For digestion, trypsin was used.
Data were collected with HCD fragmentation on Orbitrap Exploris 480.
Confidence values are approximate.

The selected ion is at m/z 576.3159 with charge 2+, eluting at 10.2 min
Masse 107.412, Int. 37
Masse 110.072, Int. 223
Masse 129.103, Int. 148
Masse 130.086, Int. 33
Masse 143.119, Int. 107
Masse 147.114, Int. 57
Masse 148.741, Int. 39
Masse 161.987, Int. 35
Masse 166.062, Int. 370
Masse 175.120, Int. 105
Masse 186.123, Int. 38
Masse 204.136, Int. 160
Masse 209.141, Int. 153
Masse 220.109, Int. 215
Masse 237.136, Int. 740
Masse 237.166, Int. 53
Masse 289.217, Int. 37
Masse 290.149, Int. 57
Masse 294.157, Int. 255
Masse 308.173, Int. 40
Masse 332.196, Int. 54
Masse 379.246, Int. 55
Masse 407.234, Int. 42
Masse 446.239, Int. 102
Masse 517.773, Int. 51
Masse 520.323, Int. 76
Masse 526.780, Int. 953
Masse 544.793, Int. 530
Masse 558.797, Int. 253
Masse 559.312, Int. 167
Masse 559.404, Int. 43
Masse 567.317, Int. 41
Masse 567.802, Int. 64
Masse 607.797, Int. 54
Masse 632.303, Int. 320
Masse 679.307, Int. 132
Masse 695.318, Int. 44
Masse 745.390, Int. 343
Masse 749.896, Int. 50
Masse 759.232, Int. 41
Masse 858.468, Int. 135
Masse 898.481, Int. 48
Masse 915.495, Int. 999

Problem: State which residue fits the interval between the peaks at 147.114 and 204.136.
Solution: A gap of 57.022 fits glycine (G), residue mass 57.021.

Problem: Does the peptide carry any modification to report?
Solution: No, none.

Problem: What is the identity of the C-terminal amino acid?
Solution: K, lysine.

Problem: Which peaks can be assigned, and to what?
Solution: imm(H) at 110.072; y1-H2O at 129.103; y1-NH3 at 130.086; y1 at 147.114; y2-H2O at 186.123; y2 at 204.136; a2 at 209.141; b2 at 237.136; b3 at 294.157; int. HGI at 308.173; y4 at 332.196; y5 at 446.239; y11-H2O^2 at 517.773; b5 at 520.323; y11^2 at 526.780; prec-H2O^2 at 567.317; prec-NH3^2 at 567.802; y7 at 632.303; y8 at 745.390; y9 at 858.468; y10 at 915.495

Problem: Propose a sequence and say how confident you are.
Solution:
- VHGILGENGAGK, 0.99

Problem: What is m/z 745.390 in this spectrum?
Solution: Peak m/z 745.390 -> y8: the last 8 residues (LGENGAGK), charge 1+.

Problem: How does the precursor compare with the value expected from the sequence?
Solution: The expected m/z is 576.3120, making the error +6.7 ppm.

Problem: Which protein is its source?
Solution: ABC transporter ATP-binding protein (C3Y92_18820, A0A4P6HUK7, Solidesulfovibrio carbinolicus), residues 30 to 41.

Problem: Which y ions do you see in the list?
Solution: y1, y2, y4, y5, y7, y8, y9, y10 and y11.